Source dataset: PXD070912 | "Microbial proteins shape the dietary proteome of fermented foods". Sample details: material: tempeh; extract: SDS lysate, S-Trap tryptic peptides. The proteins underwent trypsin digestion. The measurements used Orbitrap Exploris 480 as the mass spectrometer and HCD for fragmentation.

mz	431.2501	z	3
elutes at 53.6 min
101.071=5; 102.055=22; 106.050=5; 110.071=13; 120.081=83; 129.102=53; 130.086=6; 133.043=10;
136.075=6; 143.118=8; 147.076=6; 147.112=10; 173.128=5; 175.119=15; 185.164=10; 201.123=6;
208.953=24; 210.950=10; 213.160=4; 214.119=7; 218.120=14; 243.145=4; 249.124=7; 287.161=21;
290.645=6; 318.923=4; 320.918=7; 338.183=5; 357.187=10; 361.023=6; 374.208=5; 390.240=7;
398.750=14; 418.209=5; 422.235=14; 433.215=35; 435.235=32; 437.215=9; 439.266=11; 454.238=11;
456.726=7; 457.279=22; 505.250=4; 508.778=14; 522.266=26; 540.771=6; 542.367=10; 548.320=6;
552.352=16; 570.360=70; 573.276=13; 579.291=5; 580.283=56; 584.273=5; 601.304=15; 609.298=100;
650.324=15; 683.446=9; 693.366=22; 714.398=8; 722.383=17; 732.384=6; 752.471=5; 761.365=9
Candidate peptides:
- KGIGTIISSPYR (99%)
Mods: none | Mass error: -0.9 ppm | Explained intensity: 36% | Cleavages seen: 7 of 11 | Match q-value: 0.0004 | Cleavage: one end was not made by the enzyme | Residues the ladder does not order: K1-T5
What each peak is:
y1 175.119
y2 338.183
y3 435.235
y3^2+ 218.120
y4 522.266
y5 609.298
y6 722.383
b5 457.279
b6 570.360
b7 683.446
y3-17 418.209
b5-18 439.266
b6-18 552.352
b8-18 752.471
a6 542.367
Y immonium 136.075